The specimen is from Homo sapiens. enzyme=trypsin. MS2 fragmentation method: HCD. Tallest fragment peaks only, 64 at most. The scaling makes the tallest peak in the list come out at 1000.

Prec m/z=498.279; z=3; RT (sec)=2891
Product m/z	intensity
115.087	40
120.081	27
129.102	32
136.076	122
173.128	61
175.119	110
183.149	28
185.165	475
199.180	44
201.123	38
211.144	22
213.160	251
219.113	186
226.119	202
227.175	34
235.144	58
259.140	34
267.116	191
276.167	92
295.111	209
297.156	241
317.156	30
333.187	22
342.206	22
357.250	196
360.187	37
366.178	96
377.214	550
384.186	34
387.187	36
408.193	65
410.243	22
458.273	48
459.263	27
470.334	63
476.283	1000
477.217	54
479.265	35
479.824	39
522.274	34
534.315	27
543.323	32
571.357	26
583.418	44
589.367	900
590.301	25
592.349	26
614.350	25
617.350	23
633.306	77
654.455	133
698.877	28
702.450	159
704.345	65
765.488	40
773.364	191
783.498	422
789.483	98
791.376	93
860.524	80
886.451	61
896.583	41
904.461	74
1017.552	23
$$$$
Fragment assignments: 136.08: Y immonium, 173.13: internal SI-CO, 175.12: y1, 183.15: internal LP-CO, 185.17: internal LV-CO, 199.18: internal IL-CO, 201.12: internal SI, 211.14: internal LP, 213.16: internal LV, 226.12: internal PQ, 227.18: internal IL, 259.14: y2-NH3, 267.12: a2, 276.17: y2, 295.11: b2, 297.16: internal PQA, 360.19: y3-NH3, 377.21: y3, 384.19: internal PQAS, 408.19: b3, 410.24: internal LPQA, 458.27: y4-H2O, 476.28: y4, 534.32: y10-H2O²⁺, 543.32: y10²⁺, 571.36: y5-H2O, 589.37: y5, 633.31: b5, 702.45: y6, 704.35: b6, 773.36: b7-H2O, 789.48: y7, 791.38: b7, 860.52: y8, 886.45: b8-H2O, 904.46: b8, 1017.55: b9
Best candidate: YMLPQASILVTTR (99%)
Molecular formula: C67H113N17O19S; Calculated monoisotopic mass: 1491.8119 Da; Intensity explained: 76%; Cleavages seen: 10 of 12; Source protein: NLR family member X1 (NLRX1, Q86UT6); Taxon: Homo sapiens